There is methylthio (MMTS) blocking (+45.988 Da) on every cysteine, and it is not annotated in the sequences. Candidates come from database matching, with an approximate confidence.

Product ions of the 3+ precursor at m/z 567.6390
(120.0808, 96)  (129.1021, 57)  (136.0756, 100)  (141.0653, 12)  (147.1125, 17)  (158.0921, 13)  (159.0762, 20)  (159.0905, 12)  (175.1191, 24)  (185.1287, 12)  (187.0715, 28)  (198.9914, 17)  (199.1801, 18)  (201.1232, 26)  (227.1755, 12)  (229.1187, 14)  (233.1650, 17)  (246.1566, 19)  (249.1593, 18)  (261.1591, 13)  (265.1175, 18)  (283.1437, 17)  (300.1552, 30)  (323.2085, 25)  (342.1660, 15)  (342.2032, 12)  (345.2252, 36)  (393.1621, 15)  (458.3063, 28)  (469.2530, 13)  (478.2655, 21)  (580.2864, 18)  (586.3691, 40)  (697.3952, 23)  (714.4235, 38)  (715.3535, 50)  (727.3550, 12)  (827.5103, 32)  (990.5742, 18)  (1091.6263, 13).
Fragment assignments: y1 = 175.1191, y2 = 246.1566, y3 = 345.2252, y4 = 458.3063, y5 = 586.3691, y6 = 714.4235, y7 = 827.5103, y8 = 990.5742, y9 = 1091.6263, b2 = 187.0715, b3 = 300.1552, y1-NH3 = 158.0921, y6-NH3 = 697.3952, a2 = 159.0762, int IF-CO = 233.1650, int IF = 261.1591, int YT = 265.1175, imm. F = 120.0808, imm. Y = 136.0756
Possible peptides: {"GEIFYTYLQQIVAR": "99%"}
Modified residues: none
Formula: C80H121N19O22
Mass error: +1.1 ppm
Intensity explained: 59%
Protein: Probable serine/threonine-protein kinase DDB_G0267514 (LOC113472516, A0A3Q0JI57)
Taxon: Diaphorina citri
Neutral mass: 1699.895 Da
Order not shown by the fragments: G1-E2, F4-Y5

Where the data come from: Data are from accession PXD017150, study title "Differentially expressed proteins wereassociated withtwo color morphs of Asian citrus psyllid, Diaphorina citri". The specimen is from Diaphorina citri. Whole psyllids cryoground, TCA/acetone precipitation, urea/TEAB resuspension, DTT reduction, MMTS alkylation, trypsin digestion, MCX SPE cleanup; LC-MS/MS on a Q Exactive. Proteins were proteolysed with trypsin. Mass spectrometer used: Q Exactive.